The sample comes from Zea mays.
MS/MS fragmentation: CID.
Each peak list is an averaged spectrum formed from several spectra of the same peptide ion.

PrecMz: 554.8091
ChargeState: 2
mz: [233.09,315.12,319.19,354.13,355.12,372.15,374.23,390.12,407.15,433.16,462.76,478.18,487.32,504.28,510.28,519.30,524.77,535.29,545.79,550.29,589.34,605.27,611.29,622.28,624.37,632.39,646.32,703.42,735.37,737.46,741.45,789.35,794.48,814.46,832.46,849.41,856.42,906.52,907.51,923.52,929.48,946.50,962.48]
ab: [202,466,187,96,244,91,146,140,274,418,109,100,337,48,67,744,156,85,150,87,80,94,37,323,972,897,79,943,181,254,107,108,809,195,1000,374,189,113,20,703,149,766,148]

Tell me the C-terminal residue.
It is lysine (K).

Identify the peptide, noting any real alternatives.
ANEGIHINLK (very high, 99%)

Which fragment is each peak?
| m/z | ion |
|---|---|
| 315.12 | b3 |
| 354.13 | b4-H2O |
| 355.12 | b4-NH3 |
| 372.15 | b4 |
| 374.23 | y3 |
| 487.32 | y4 |
| 510.28 | y9-H2O++ |
| 545.79 | parent-H2O++ |
| 605.27 | b6-NH3 |
| 622.28 | b6 |
| 624.37 | y5 |
| 735.37 | b7 |
| 737.46 | y6 |
| 794.48 | y7 |
| 849.41 | b8 |
| 923.52 | y8 |
| 962.48 | b9 |

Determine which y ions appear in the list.
y3, y4, y5, y6, y7 and y8.

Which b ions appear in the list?
b3, b4, b6, b7, b8 and b9.

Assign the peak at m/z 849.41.
The annotation at m/z 849.41 is b8, which stands for the first 8 residues (ANEGIHIN), charge 1+.